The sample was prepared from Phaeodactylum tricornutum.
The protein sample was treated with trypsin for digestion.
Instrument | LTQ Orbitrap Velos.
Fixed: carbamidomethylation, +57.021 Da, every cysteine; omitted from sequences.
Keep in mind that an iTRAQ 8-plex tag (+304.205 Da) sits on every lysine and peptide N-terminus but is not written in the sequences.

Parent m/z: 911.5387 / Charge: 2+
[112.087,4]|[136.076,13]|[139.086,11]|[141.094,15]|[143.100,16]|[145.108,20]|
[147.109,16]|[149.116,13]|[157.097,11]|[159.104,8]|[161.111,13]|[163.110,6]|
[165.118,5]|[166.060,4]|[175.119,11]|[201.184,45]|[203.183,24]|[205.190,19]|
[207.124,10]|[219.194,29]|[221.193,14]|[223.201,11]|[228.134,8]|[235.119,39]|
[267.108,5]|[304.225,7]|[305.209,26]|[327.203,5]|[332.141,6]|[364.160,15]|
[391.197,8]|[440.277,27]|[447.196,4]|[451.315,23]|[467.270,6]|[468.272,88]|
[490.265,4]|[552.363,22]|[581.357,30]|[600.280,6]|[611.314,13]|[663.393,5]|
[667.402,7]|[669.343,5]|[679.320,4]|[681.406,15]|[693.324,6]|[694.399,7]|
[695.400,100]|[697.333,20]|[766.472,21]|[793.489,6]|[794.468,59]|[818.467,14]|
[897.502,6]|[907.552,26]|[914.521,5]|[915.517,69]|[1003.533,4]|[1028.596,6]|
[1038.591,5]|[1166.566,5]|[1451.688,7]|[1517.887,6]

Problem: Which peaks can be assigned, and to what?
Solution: y(1) +K at 451.32; y(2) +T at 552.36; y(3) +E at 681.41; y(4) +H at 818.47; y(5) +P at 915.52; y(6) +I at 1028.60; b(1) +Y at 468.27; b(2) +I at 581.36; b(3) +N at 695.40; b(4) +V at 794.47; b(5) +I at 907.55; y(3)-H2O at 663.39; y(5)-H2O at 897.50; a(1) at 440.28; a(3) at 667.40; a(4) at 766.47; internal PH-CO at 207.12; internal IN at 228.13; internal PH at 235.12; internal HE at 267.11; internal INV at 327.20; internal PHE at 364.16; imm Y at 136.08; intact tag at 305.21

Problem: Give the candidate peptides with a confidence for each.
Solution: YINVIPHETK, 0.99

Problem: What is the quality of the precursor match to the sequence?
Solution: Using the theoretical m/z of 911.5378, one obtains an error of +1.0 ppm.